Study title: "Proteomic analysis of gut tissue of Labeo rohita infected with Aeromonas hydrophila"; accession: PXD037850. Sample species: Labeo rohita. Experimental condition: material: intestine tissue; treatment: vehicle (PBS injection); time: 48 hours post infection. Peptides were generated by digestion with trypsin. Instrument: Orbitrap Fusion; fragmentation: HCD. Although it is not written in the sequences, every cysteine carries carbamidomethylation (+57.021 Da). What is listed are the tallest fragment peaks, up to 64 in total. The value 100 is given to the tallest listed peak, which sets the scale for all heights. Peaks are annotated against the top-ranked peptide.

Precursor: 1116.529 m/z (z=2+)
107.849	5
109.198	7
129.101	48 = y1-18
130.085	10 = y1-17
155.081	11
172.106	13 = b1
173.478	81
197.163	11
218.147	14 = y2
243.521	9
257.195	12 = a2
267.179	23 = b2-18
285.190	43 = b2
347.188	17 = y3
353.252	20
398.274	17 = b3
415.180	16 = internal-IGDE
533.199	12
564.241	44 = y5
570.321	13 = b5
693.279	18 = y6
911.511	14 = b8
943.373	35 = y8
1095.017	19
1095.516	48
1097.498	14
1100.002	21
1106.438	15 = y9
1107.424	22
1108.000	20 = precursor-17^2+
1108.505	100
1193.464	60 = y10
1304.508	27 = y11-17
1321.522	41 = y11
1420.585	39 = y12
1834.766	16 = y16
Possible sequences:
#1 [Carbamyl]-KIIGDELVQSYSYEGCEAK (confidence 90%)
Chemical formula: C96H150N24O35S | Intensity explained: 59% | Bonds covered: 13 of 18 | Measured neutral mass: 2231.043 Da